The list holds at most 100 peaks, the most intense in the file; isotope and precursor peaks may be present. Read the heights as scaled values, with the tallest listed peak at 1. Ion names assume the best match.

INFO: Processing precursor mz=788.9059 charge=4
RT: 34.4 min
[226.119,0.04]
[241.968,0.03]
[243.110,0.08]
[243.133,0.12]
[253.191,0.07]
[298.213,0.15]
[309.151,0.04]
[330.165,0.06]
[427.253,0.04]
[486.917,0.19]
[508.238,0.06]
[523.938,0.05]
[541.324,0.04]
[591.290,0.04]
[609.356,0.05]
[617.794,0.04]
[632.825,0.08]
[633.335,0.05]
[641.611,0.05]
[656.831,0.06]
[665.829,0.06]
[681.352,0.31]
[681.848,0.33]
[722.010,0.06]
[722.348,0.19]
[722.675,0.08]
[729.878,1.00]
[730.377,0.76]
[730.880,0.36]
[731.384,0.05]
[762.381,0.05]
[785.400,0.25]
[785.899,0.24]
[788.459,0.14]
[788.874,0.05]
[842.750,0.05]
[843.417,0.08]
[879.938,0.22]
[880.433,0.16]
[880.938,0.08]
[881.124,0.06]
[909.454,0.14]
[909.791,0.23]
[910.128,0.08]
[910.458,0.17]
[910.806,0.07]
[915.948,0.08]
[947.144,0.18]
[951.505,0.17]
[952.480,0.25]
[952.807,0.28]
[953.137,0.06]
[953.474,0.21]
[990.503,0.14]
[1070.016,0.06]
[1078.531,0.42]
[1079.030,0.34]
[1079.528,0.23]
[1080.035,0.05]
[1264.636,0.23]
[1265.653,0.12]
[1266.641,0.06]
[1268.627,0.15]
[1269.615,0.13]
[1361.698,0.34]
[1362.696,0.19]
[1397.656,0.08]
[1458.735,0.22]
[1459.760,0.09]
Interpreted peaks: int(PQ) = 226.119, int(NQ) = 243.110, int(IE) = 243.133, b3 = 298.213, int(IES) = 330.165, b4 = 427.253, y13+++ = 486.917, int(PPPTD) = 508.238, y4 = 541.324, b6-H2O = 609.356, y11++ = 632.825, y12++ = 681.352, y12++ iso1 = 681.848, y13++ = 729.878, y13++ iso1 = 730.377, y13++ iso2 = 730.880, y13++ iso3 = 731.384, y14-NH3++ = 785.400, y14-NH3++ iso1 = 785.899, y23+++ = 842.750, y16++ = 879.938, y16++ iso1 = 880.433, y16++ iso2 = 880.938, y25+++ = 909.454, y25+++ iso1 = 909.791, y25+++ iso2 = 910.128, y25+++ iso3 = 910.458, y8 = 951.505, y26+++ = 952.480, y26+++ iso1 = 952.807, y26+++ iso2 = 953.137, y26+++ iso3 = 953.474, y20-NH3++ = 1070.016, y20++ = 1078.531, y20++ iso1 = 1079.030, y20++ iso2 = 1079.528, y20++ iso3 = 1080.035, y11 = 1264.636, y12 = 1361.698, y12 iso1 = 1362.696, y13 = 1458.735
Potential peptides:
1. ALIESLNQKPQTAGDQPPPTDTTHATHRK, 0.90
Mods: none
Molecular formula: C134H218N42O46
Error: -2.1 ppm
Cleavages seen: 10 of 28
Protein match: DnaJ homolog subfamily B member 12 (DNAJB12, Q9NXW2)
Measured neutral mass: 3151.594 Da
Order not fixed by the main ion series: A1-I3, S5-L6, N7-K9, P10-A13, G14-Q16, P19-D21, T22-A25, T26-K29

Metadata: organism=Homo sapiens. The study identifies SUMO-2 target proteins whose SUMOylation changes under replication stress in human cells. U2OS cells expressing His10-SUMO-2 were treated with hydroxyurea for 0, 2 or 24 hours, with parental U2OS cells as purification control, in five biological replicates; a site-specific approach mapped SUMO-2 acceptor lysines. The sample: strain: U2OS; treatment: untreated; time: 0 h; extract: His10-SUMO-2 conjugate purification (denaturing). enzyme=trypsin. The method of fragmentation was HCD.